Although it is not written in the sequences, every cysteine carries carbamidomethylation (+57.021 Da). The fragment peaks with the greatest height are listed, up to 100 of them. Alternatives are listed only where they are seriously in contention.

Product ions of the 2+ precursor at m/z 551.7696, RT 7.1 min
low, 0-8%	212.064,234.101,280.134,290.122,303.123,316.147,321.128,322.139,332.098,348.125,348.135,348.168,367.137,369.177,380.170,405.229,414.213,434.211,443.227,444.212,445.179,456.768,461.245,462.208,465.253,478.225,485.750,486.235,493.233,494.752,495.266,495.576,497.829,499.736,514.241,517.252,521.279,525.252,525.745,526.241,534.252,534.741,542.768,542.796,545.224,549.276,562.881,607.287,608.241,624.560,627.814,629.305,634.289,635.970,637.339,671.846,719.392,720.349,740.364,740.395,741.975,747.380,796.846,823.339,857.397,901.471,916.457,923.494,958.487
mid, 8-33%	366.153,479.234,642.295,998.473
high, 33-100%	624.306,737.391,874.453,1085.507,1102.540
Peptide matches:
1. NNHLYGSAAR (confidence 99%)
Molecular formula: C46H71N17O15; Precursor mass error: -6.3 ppm; Explained intensity: 64%; Bonds covered: 6 of 9; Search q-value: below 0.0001; Protein: Two component regulator propeller domain protein (Amuc_0371, B2UN98); Residues: 282-291; Taxon: Akkermansia muciniphila; Neutral mass: 1101.525 Da; Order not shown by the fragments: G6-A8, A9-R10
What each peak is:
y5: 461.25
y6 +Y: 624.31
y7 +L: 737.39
y8 +H: 874.45
y9²⁺ +N: 494.75
b3 +NNH: 366.15
b4 +L: 479.23
b5 +Y: 642.30
b8 +GSA: 857.40
y5-H2O: 443.23
y5-NH3: 444.21
y6-NH3: 607.29
y7-H2O: 719.39
y9-H2O²⁺: 485.75
y9-NH3²⁺: 486.24
b2-NH3: 212.06
b3-H2O: 348.14
b4-NH3: 462.21
parent-H2O²⁺: 542.77
parent: 1102.54
internal HLY: 414.21

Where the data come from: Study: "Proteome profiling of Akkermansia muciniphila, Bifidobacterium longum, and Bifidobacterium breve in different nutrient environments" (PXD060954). The sample originates from Akkermansia muciniphila ATCC BAA-835. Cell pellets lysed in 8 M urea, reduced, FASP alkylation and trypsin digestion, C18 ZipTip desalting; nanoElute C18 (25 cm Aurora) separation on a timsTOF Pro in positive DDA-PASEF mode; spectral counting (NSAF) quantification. The sample: strain: ATCC BAA-835; treatment: monoculture; medium: BHI base medium; material: cell pellet; time: 24 h. Protease for the digest: trypsin. Recorded on timsTOF Pro.